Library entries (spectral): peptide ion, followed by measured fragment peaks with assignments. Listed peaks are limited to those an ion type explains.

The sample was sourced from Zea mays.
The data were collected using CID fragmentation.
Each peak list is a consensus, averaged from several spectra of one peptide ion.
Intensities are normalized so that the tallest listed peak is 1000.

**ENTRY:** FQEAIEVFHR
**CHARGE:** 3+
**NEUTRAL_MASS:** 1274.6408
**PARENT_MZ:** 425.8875
295.148=68 [y2-NH3]
312.171=112 [y2]
443.205=61 [int. EAIE]
459.182=83 [b4-NH3]
459.239=362 [y3]
476.208=64 [b4]
492.244=47 [y8-NH3 2+]
540.288=113 [y4-H2O]
555.778=133 [y9-H2O 2+]
558.306=376 [y4]
561.299=64 [a5]
589.287=77 [b5]
669.341=151 [y5-H2O]
687.347=1000 [y5]
800.429=246 [y6]
871.471=138 [y7]
1000.504=35 [y8]
Match confidence: 0.99

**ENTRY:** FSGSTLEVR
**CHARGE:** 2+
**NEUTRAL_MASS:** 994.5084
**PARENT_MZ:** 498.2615
207.109=41 [a2]
217.093=14 [b2-H2O]
235.103=28 [b2]
274.112=24 [b3-H2O]
274.182=55 [y2]
361.146=13 [b4-H2O]
386.198=12 [y3-NH3]
403.223=71 [y3]
415.716=12 [y8-H2O 2+]
462.189=12 [b5-H2O]
489.246=18 [parent-H2O 2+]
516.306=141 [y4]
599.342=19 [y5-H2O]
617.353=234 [y5]
686.373=17 [y6-H2O]
704.384=207 [y6]
743.394=59 [y7-H2O]
761.404=1000 [y7]
830.425=126 [y8-H2O]
848.435=954 [y8]
Match confidence: 0.99

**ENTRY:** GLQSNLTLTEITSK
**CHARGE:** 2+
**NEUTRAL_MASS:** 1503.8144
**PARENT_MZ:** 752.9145
234.147=79 [y2]
299.172=143 [b3]
330.135=86 [int. QSN]
335.186=182 [y3]
448.271=193 [y4]
482.218=192 [b5-H2O]
483.212=124 [b5-NH3]
500.241=84 [b5]
577.322=85 [y5]
613.323=207 [b6]
659.339=89 [y12-NH3 2+]
660.332=89 [y6-H2O]
667.850=290 [y12 2+]
678.359=294 [y6]
679.353=202 [y6 13C]
744.403=168 [parent-NH3 2+]
744.892=112 [parent-NH3 2+ 13C]
745.381=137 [parent-NH3 2+ 13C2]
745.392=176 [parent-NH3 2+ 13C2]
791.438=433 [y7]
810.439=82 [b8-NH3]
892.483=1000 [y8]
1005.564=253 [y9]
1006.555=228 [y9 13C]
1119.618=134 [y10]
1120.607=120 [y10 13C]
1206.643=535 [y11]
Match confidence: 0.99